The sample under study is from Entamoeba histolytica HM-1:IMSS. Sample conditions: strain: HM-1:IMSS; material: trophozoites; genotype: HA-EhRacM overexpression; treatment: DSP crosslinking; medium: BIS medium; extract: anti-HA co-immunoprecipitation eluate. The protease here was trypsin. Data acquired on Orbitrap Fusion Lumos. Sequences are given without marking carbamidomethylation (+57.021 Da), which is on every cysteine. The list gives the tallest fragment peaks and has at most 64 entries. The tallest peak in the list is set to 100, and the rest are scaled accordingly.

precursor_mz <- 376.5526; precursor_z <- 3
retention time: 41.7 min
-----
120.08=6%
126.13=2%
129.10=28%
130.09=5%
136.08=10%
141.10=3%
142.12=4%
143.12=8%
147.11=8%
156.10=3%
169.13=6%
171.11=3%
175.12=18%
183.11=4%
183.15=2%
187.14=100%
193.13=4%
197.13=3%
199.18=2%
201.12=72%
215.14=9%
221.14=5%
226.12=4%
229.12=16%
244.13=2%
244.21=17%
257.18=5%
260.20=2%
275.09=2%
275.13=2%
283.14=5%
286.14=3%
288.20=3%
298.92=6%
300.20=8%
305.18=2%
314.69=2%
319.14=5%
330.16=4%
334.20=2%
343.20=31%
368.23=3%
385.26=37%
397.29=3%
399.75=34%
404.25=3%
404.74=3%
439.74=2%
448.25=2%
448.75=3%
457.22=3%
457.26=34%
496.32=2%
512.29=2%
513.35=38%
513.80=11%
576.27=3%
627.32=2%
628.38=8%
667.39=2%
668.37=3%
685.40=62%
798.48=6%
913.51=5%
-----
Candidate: TLDIGDKPIR (near certain)
Modified residues: none
Mass error: +1.2 ppm
Bond coverage: 9 of 9
Species: Entamoeba histolytica
Measured neutral mass: 1126.636 Da
What each peak is: internal IG-CO (143.12) | internal IG (171.11) | y1 (175.12) | a2 (187.14) | y3 2+ (193.13) | b2-H2O (197.13) | internal LD-CO (201.12) | b2 (215.14) | internal LD (229.12) | internal DK (244.13) | y4 2+ (257.18) | internal DIG (286.14) | y2 (288.20) | y5 2+ (314.69) | b3 (330.16) | y6-H2O 2+ (334.20) | y6 2+ (343.20) | y3-NH3 (368.23) | y3 (385.26) | y7 2+ (399.75) | y8-H2O 2+ (448.25) | y8-NH3 2+ (448.75) | y8 2+ (457.26) | y4-NH3 (496.32) | y4 (513.35) | y9 2+ (513.80) | y5 (628.38) | y6-H2O (667.39) | y6-NH3 (668.37) | y6 (685.40) | y7 (798.48) | y8 (913.51)